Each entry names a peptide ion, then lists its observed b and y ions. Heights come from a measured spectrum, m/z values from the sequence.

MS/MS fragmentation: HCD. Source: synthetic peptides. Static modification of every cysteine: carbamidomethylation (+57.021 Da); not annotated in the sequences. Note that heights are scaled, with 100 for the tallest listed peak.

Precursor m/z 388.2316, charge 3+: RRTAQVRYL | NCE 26
132.102 38 y_1+
157.108 21 b_2++
207.632 27 b_3++
243.151 8 b_4++
295.165 33 y_2+
307.180 33 b_5++
339.700 4 y_5++
356.714 40 b_6++
414.257 23 b_3+
434.765 19 b_7++
451.266 50 y_3+
485.294 27 b_4+
503.793 8 y_8++
550.335 100 y_4+
678.393 42 y_5+
749.430 29 y_6+
850.478 15 y_7+

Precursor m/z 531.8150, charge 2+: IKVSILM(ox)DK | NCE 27
147.113 3 y_1+
242.186 34 b_2+
262.140 2 y_2+
341.255 16 b_3+
409.175 5 y_3+
428.287 2 b_4+
475.273 43 y_8++
522.259 10 y_4+
541.371 3 b_5+
635.343 5 y_5+
654.455 1 b_6+
722.375 43 y_6+
821.444 100 y_7+
916.517 1 b_8+
949.539 4 y_8+

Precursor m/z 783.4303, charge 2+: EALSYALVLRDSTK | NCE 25
683.390 50 y_12++
719.405 100 y_6+
818.473 50 y_7+
931.557 50 y_8+
1002.594 100 y_9+
1252.690 50 y_11+

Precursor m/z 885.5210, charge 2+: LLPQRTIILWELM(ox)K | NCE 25
147.113 10 y_1+
227.175 8 b_2+
294.148 45 y_2+
407.232 35 y_3+
536.275 30 y_4+
682.408 18 b_11++
722.354 32 y_5+
738.951 8 b_12++
772.437 100 y_12++
812.468 12 b_13++
822.520 18 b_7+
835.438 22 y_6+
935.604 35 b_8+
948.522 10 y_7+
1048.688 40 b_9+
1234.767 35 b_10+
1363.810 43 b_11+
1476.894 32 b_12+
1543.866 10 y_12+
1623.929 8 b_13+

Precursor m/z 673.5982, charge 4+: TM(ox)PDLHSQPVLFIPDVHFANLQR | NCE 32
175.119 7 y_1+
249.090 44 b_2+
303.178 2 y_2+
367.193 1 y_9+++
399.676 1 b_7++
416.262 3 y_3+
443.238 27 y_7++
461.170 1 b_4+
463.705 7 b_8++
492.772 31 y_8++
512.232 4 b_9++
530.305 6 y_4+
561.766 5 b_10++
574.254 1 b_5+
589.330 3 y_15+++
598.812 100 y_10++
601.342 25 y_5+
618.308 4 b_11++
655.354 16 y_11++
691.842 2 b_12++
706.713 2 y_18+++
711.313 2 b_6+
728.888 6 y_12++
744.408 4 y_19+++
748.410 39 y_6+
785.430 10 y_13++
798.345 1 b_7+
815.101 15 y_21+++
834.965 2 y_14++
883.491 10 y_15++
885.469 19 y_7+
926.404 5 b_8+
984.537 7 y_8+
991.036 1 y_17++
1099.564 5 y_9+
1122.525 1 b_10+
1196.617 67 y_10+
1235.609 1 b_11+
1309.701 5 y_11+
1456.770 3 y_12+
1569.854 2 y_13+

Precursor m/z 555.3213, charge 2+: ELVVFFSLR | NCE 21
175.119 2 y_1+
243.134 31 b_2+
288.203 2 y_2+
342.202 35 b_3+
375.235 19 y_3+
384.724 7 y_6++
434.258 11 y_7++
441.271 11 b_4+
522.303 44 y_4+
588.339 4 b_5+
669.372 100 y_5+
768.440 79 y_6+
867.509 43 y_7+

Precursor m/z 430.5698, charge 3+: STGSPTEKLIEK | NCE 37
147.113 74 y_1+
189.087 45 b_2+
246.108 6 b_3+
276.155 49 y_2+
389.239 38 y_3+
430.758 13 y_7++
479.284 100 y_8++
502.324 43 y_4+
522.800 11 y_9++
551.311 32 y_10++
630.419 32 y_5+
759.461 34 y_6+
860.509 68 y_7+
957.562 26 y_8+

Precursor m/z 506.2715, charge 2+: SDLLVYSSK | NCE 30
147.113 5 y_1+
203.066 35 b_2+
234.145 15 y_2+
316.150 57 b_3+
321.177 31 y_3+
405.242 2 y_7++
429.234 10 b_4+
484.240 54 y_4+
528.303 2 b_5+
583.309 100 y_5+
696.393 78 y_6+
809.477 36 y_7+
924.504 5 y_8+

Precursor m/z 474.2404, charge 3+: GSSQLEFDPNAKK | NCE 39
145.061 16 b_2+
147.113 21 y_1+
275.208 17 y_2+
279.174 38 y_5++
336.687 2 y_6++
346.245 17 y_3+
360.151 3 b_4+
460.288 20 y_4+
473.235 2 b_5+
474.743 1 y_8++
557.341 100 y_5+
602.278 1 b_6+
672.367 12 y_6+
819.436 15 y_7+
948.479 8 y_8+
1061.563 5 y_9+

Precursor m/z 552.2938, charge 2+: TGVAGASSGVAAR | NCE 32
159.076 26 b_2+
175.119 6 y_1+
246.156 3 y_2+
258.145 59 b_3+
317.193 6 y_3+
329.182 10 b_4+
386.203 4 b_5+
416.262 2 y_4+
423.725 3 y_10++
457.241 3 b_6+
473.283 14 y_5+
560.315 20 y_6+
647.347 51 y_7+
718.384 24 y_8+
775.406 100 y_9+
846.443 98 y_10+
945.511 3 y_11+
1002.533 1 y_12+